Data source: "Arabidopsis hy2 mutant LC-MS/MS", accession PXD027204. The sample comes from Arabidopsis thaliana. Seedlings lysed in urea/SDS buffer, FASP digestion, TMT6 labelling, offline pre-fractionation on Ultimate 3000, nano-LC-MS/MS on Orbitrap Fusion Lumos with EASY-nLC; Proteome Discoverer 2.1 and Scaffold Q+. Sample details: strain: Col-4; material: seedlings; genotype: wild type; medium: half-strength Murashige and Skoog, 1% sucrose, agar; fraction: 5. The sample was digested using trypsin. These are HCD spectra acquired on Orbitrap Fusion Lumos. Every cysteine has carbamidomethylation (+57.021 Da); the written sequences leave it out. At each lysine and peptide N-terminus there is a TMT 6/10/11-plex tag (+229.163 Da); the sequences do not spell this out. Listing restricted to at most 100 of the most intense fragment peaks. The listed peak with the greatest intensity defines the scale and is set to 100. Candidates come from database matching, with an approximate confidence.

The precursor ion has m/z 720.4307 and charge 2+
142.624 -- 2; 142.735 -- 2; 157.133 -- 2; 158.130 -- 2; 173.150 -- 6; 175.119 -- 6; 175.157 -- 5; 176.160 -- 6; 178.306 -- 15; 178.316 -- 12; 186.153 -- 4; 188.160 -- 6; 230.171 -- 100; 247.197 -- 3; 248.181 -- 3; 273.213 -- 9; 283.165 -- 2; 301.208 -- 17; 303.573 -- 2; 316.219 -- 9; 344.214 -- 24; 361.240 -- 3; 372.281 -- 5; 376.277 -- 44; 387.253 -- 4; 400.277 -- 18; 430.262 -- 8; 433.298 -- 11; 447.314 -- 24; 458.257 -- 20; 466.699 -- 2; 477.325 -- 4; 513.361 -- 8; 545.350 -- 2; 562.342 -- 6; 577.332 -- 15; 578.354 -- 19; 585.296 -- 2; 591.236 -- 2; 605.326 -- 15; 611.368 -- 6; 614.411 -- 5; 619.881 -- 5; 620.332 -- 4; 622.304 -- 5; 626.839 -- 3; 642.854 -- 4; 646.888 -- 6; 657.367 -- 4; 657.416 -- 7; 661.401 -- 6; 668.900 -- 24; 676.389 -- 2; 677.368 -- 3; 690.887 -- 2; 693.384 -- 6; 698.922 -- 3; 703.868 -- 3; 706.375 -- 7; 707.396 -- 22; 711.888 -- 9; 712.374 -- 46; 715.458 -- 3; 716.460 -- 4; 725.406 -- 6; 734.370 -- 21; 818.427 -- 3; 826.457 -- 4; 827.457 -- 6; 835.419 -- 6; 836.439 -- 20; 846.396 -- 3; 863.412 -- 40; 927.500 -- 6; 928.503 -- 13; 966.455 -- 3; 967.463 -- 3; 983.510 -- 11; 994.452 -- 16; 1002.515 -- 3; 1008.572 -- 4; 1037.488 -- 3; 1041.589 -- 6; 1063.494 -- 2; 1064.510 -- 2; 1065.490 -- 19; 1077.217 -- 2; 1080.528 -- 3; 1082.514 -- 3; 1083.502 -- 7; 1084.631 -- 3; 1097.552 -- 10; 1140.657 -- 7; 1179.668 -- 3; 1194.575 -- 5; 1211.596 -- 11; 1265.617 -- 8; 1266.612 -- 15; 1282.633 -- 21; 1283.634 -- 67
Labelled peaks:
376.277	y1
433.298	y2
562.342	y3
725.406	y4
826.457	y5
927.500	y6
301.208	b1
400.277	b2
513.361	b3
614.411	b4
715.458	b5
707.396	y4-H2O
273.213	a1
372.281	a2
230.171	cleaved tag
Proposed sequence: AVITTYEGK, almost certain, 99%
Precursor error: +2.2 ppm
Explained intensity: 26%
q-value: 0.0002
Residues whose order the peaks leave open: none
Probable co-eluting peptide: NNFEEMAK (2+, m/z 720.88): y2 447.314, b2 458.257, y3 578.354, b3 605.326, b4 734.370, y5 836.439, b5 863.412, y6 983.510, b6 994.452, b7 1065.490, y7 1097.552